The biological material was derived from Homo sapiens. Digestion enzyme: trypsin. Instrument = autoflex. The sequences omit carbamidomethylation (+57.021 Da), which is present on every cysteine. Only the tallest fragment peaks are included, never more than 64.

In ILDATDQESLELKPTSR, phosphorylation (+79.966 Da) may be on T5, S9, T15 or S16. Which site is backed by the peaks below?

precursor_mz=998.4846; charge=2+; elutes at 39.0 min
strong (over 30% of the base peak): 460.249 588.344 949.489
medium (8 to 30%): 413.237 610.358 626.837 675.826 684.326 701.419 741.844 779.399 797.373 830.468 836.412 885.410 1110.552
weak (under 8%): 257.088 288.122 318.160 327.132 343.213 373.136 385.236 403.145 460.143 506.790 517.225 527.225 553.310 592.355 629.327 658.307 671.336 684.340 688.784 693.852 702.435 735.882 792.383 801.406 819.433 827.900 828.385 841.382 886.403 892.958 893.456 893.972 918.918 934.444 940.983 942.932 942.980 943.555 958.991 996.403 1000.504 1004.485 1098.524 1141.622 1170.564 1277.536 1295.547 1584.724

What is seen for y11 2+ at 684.326, y12 2+ at 741.844 and y9 at 1110.552 fits S9 and does not fit T5. When tested against y4 at 460.249, y5 at 588.344 and y7 at 830.468, the placement at S9 holds and the placement at T15 does not. Evidence: y4 at 460.249, y5 at 588.344 and y7 at 830.468. Fits S9. Does not fit S16. ILDATDQES[+79.9663]LELKPTSR, modified at S9.

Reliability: almost certain, 99%
What each peak is: {"internal-DQE": 373.136, "internal-DATD": 403.145, "b4": 413.237, "y4": 460.249, "y9-H3PO4 2+": 506.790, "y5": 588.344, "b6": 629.327, "y11-NH3 2+": 675.826, "y11 2+": 684.326, "y6": 701.419, "y12 2+": 741.844, "y13 2+": 792.383, "y14 2+": 827.900, "y7": 830.468, "y15-H3PO4 2+": 836.412, "y15 2+": 885.410, "b8": 886.403, "y16-H3PO4 2+": 892.958, "y16-H3PO4 2+ M+1": 893.456, "y8": 943.555, "p-H3PO4 2+": 949.489, "y9": 1110.552, "y10-H3PO4": 1141.622, "b11-H2O": 1277.536, "b11": 1295.547}